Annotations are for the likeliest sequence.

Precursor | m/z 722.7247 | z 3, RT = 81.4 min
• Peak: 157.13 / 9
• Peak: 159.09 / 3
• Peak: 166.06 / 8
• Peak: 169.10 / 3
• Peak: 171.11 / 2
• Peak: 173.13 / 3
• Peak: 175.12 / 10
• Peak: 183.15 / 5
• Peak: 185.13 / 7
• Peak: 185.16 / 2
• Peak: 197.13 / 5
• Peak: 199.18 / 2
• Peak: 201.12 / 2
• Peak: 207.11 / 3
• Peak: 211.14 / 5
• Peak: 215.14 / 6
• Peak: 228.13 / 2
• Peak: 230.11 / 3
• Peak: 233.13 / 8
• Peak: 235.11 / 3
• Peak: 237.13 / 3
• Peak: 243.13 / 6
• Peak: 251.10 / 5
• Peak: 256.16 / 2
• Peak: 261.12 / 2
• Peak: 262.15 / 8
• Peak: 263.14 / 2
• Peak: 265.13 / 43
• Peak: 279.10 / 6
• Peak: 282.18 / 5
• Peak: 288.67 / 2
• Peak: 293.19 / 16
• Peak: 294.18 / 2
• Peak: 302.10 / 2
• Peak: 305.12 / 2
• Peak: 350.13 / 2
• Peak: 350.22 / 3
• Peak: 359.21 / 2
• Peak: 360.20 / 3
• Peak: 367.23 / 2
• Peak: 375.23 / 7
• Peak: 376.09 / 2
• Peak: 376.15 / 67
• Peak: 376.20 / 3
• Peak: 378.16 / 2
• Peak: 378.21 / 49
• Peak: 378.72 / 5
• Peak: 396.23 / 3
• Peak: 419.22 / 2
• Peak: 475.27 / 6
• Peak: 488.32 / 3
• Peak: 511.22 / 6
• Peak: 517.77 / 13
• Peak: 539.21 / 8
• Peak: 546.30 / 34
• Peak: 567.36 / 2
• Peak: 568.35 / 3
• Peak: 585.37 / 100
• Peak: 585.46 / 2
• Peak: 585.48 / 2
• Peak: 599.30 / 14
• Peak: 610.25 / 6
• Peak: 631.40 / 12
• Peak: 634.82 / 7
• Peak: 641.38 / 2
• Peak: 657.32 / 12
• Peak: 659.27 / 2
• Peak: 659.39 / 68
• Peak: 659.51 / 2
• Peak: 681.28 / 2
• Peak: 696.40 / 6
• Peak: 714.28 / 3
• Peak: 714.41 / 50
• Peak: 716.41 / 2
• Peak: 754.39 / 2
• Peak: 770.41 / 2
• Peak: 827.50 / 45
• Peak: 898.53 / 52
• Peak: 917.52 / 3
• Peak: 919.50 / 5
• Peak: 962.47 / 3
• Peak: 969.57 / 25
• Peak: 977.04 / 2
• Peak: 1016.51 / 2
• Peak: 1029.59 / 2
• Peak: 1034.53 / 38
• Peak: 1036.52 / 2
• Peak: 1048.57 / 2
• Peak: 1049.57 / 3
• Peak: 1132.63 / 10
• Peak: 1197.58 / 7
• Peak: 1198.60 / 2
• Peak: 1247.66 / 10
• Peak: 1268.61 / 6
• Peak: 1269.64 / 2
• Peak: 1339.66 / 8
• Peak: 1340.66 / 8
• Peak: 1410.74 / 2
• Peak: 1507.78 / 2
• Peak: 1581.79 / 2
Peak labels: y1 +R = 175.12, y2 +S = 262.15, y3 +I = 375.23, y4 +I = 488.32, y5 +P = 585.37, y5 2+ = 293.19, y6 +E = 714.41, y7 +L = 827.50, y8 +A = 898.53, y9 +A = 969.57, y10 +Y = 1132.63, y11 +D = 1247.66, y13 +PY = 1507.78, y13 2+ = 754.39, b1 +(+27.99)-H = 166.06, b2 +V = 265.13, b3 +L = 378.21, b4 +P = 475.27, b5 +A = 546.30, b6 +L = 659.39, b7 2+ +P = 378.72, b8 +Y = 919.50, b9 +D = 1034.53, b9 2+ = 517.77, b10 2+ +Y = 599.30, b11 2+ +A = 634.82, b12 +A = 1339.66, b14 +LE = 1581.79, y5-H2O = 567.36, y5-NH3 = 568.35, b3-H2O = 360.20, b6-H2O = 641.38, a2 = 237.13, a3 = 350.22, int. AL-CO = 157.13, int. PA = 169.10, int. IS-CO = 173.13, int. LP-CO = 183.15, int. AL = 185.13, int. IS = 201.12, int. YA-CO = 207.11, int. LP = 211.14, int. LE-CO = 215.14, int. PY-CO = 233.13, int. YA = 235.11, int. LE = 243.13, int. YD-CO = 251.10, int. AAL = 256.16, int. PY = 261.12, int. YD = 279.10, int. LPA = 282.18, int. DYA = 350.13, int. PYD = 376.15, int. PYDY = 539.21, int. PYDYA = 610.25, int. PALPYD = 657.32, b12 13C = 1340.66
Leading candidate: (+27.99)-HVLPALPYDYAALEPIISR (prob. 0.80); alternatively other (prob. 0.20)

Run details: The sample was prepared from Psylliodes chrysocephalus. Sample conditions: material: whole body, adult females (pool of 4). The protein sample was treated with trypsin for digestion. The mass spectrometer used was Q Exactive, with HCD as the fragmentation method.